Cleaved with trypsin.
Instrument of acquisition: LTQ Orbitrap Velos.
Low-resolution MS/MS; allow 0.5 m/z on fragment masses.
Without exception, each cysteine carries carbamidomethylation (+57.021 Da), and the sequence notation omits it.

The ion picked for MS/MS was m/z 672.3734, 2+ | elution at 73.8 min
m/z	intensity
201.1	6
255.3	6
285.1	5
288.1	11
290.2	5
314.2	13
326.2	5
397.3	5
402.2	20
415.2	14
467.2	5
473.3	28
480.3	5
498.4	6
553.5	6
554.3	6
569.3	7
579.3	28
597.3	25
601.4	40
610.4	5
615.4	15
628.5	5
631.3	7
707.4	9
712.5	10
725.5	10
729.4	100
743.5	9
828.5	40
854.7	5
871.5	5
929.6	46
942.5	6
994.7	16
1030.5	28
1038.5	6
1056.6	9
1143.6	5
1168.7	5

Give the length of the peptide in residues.
12 amino acid residues.

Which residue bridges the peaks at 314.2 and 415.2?
Observed 101.0, residue mass 101.0, matched to threonine (T).

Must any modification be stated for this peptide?
None to report.

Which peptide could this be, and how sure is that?
AELTTVQQANLR
Estimated probability: 0.99

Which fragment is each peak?
729.4 -> y(6), 929.6 -> y(8), 601.4 -> y(5), 828.5 -> y(7), 1030.5 -> y(9), 473.3 -> y(4), 597.3 -> b(6)-H2O, 402.2 -> y(3), 615.4 -> b(6), 415.2 -> b(4), 314.2 -> b(3), 288.1 -> y(2), 725.5 -> b(7)-H2O, 712.5 -> y(6)-NH3, 743.5 -> b(7), 1056.6 -> b(10), 201.1 -> b(2), 942.5 -> b(9), 498.4 -> b(5)-H2O, 1038.5 -> b(10)-H2O, 397.3 -> b(4)-H2O, 1143.6 -> y(10), 871.5 -> b(8)